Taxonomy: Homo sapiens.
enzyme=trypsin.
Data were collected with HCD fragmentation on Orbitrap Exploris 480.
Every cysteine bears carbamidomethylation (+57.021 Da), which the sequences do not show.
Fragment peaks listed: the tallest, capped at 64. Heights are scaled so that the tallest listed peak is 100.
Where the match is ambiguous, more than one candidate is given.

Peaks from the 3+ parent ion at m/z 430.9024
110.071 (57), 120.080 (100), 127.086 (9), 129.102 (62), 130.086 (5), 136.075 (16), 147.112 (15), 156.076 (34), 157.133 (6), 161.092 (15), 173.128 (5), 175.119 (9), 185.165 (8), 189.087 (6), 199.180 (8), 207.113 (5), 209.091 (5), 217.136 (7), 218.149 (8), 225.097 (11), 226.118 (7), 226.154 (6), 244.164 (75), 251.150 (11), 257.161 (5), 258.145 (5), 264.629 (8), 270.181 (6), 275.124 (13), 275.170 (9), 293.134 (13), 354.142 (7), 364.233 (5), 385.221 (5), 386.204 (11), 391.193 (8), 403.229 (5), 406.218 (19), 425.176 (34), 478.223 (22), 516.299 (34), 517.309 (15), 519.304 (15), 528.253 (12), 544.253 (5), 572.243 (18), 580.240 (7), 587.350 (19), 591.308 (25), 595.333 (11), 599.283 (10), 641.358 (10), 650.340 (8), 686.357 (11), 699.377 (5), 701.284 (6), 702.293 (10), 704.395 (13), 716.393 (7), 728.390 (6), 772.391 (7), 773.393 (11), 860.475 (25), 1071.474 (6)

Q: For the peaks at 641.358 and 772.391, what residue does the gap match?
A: That is a gap of 131.033, so it matches methionine (M) (residue mass 131.040).

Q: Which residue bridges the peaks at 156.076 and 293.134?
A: The observed gap, 137.058, agrees with the residue mass of histidine (H), 137.059.

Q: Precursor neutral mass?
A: Subtract 1.00728 from the m/z and multiply the result by 3: 1289.685 Da.

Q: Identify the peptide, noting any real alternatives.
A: TSNKPLMIIHH
P(correct): 0.99

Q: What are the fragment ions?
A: y1 (156.076), y2 (293.134), y3 (406.218), y4 (519.304), y5 (650.340), y7 (860.475), y10(2+) (595.333), b2 (189.087), b6 (641.358), b7 (772.391), y2-H2O (275.124), b4-H2O(2+) (207.113), a2 (161.092), internal IIH (364.233), Imm-H (110.071)